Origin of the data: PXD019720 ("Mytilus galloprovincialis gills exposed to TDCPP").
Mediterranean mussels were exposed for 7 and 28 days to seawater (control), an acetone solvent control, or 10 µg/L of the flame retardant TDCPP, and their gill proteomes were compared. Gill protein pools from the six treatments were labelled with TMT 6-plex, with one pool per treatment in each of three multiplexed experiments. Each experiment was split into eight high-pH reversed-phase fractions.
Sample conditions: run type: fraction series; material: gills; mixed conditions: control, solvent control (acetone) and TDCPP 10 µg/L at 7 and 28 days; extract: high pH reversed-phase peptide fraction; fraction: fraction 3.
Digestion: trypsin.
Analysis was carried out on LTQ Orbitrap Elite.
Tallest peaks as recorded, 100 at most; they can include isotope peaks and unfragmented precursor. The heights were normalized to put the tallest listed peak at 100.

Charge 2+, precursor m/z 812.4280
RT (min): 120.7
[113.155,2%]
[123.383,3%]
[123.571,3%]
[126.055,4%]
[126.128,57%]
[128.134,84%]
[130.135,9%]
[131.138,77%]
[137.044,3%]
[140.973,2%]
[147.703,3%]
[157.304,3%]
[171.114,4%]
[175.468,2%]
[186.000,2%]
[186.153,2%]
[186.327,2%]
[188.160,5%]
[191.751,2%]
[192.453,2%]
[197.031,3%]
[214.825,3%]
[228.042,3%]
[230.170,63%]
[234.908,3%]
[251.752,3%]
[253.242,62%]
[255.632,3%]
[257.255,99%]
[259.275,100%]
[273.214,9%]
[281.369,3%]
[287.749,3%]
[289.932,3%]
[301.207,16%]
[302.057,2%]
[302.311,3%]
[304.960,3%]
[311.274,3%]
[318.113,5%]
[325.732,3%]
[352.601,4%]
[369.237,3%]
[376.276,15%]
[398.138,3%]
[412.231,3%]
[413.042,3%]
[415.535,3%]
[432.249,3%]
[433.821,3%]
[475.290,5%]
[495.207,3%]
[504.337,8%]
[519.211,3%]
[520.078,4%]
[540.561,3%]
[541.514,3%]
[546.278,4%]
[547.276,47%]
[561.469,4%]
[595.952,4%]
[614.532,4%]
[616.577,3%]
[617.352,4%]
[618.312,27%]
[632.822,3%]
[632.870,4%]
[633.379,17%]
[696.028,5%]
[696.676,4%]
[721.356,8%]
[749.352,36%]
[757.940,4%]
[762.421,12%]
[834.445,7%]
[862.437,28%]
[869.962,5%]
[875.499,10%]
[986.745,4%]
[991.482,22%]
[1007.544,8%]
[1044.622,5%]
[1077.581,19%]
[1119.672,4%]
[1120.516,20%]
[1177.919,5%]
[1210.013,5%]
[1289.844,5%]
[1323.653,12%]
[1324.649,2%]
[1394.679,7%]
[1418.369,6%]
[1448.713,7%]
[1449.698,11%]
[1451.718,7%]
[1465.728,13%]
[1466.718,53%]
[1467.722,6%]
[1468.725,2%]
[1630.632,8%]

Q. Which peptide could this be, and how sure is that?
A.
1) (+229.16)-AMDAMLEEQK(+229.16) [99%]

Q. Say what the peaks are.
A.
126.128: tag reporter
128.134: tag reporter
130.135: tag reporter
131.138: tag reporter
230.170: intact tag
273.214: a1
301.207: b1
318.113: MDA internal
376.276: y1
432.249: b2
504.337: y2
547.276: b3
618.312: b4
633.379: y3
721.356: a5
749.352: b5
762.421: y4
834.445: a6
862.437: b6
875.499: y5
991.482: b7
1077.581: y7
1120.516: b8
1323.653: y9
1324.649: y9 isotope

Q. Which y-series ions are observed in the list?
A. y1, y2, y3, y4, y5, y7 and y9.

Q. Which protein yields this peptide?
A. Myosin heavy chain (MGAL_10B062845, A0A8B6EPW8), residues 1061 to 1070.

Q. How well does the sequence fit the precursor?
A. theoretical_mz=812.4280; error=+0.1 ppm.